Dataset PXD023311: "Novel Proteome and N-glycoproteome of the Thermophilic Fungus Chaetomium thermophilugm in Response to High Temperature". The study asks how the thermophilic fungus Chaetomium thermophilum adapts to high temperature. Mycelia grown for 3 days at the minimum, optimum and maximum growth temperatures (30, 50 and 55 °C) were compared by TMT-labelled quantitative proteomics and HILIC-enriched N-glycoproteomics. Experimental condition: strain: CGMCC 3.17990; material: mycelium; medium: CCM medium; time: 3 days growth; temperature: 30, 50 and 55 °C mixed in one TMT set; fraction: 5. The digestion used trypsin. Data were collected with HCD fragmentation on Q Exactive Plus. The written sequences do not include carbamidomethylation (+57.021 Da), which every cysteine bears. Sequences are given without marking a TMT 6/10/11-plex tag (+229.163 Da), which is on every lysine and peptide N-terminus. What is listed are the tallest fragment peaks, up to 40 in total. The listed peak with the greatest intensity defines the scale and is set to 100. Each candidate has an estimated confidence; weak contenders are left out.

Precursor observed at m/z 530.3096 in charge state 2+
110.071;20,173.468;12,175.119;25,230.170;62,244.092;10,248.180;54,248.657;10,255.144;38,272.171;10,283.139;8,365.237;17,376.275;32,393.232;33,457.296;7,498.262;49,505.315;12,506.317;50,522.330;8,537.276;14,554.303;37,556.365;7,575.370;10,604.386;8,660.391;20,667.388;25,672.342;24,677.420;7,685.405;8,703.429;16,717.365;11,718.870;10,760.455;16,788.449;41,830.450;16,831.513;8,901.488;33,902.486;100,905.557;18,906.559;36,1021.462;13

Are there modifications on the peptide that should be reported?
Nope.

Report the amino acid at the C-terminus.
Arginine (R).

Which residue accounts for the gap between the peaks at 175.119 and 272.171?
The interval measures 97.052 and matches proline (P), residue mass 97.053.

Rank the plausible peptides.
YLPGQPR
Probability: 0.98
Next best: none close

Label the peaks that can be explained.
230.170 → whole tag
506.317 → b2+
788.449 → b5+
255.144 → y2-NH3+
554.303 → y5+
393.232 → b1+
175.119 → y1+
667.388 → y6+
660.391 → b4+
365.237 → a1+
760.455 → a5+
537.276 → y5-NH3+
272.171 → y2+
575.370 → a3+
283.139 → int. PGQ

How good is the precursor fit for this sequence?
That is an error of -2.8 ppm, since the calculated m/z is 530.3111.

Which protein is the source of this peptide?
Uncharacterized protein (CTHT_0003870, G0RZR2, Chaetomium thermophilum), residues 58 to 64.

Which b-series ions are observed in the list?
b1, b2, b4 and b5.